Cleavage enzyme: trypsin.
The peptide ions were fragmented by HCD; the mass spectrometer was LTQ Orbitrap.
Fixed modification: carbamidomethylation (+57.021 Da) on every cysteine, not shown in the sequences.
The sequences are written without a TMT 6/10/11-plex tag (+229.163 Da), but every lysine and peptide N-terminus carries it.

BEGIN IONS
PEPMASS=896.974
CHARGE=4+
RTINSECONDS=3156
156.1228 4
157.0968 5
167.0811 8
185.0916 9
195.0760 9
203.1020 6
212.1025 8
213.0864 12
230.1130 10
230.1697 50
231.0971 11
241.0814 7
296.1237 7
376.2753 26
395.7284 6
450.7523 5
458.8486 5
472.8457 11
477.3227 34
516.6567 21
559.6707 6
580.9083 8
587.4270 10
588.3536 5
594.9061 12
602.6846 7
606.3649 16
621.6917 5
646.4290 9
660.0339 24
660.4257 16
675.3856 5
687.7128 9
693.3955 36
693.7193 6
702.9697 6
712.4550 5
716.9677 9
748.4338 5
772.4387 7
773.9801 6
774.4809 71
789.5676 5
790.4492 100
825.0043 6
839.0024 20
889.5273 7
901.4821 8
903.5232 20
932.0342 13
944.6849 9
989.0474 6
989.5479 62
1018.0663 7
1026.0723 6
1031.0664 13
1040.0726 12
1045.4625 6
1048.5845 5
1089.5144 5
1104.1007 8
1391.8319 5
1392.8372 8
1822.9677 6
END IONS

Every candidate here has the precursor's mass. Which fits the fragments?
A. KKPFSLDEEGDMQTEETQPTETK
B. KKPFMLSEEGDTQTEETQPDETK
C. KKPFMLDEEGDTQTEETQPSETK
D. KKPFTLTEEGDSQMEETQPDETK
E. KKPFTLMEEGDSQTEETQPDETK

C, peptide KKPFMLDEEGDTQTEETQPSETK.

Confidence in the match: 0.99
Ions assigned:
157.0968,internal PS-28
167.0811,internal PS-18
185.0916,internal PS
203.1020,internal TE-28
212.1025,internal TQ-18
213.0864,internal TE-18
230.1130,internal TQ
230.1697,intact tag
231.0971,internal TE
376.2753,y1
395.7284,y5^2
450.7523,y6-18^2
472.8457,b2^2
477.3227,y2
516.6567,b7^3
559.6707,b8^3
587.4270,b1
588.3536,y3-18
594.9061,b4^2
602.6846,b9^3
606.3649,y3
621.6917,b10^3
660.0339,b11^3
660.4257,b5^2
675.3856,y4-18
693.3955,y4
693.7193,b12^3
716.9677,b6^2
772.4387,y5-18
774.4809,b7^2
790.4492,y5
839.0024,b8^2
901.4821,y6-17
903.5232,b9^2
932.0342,b10^2
944.6849,b2
989.5479,b11^2
1031.0664,b12-18^2
1040.0726,b12^2
1104.1007,b13^2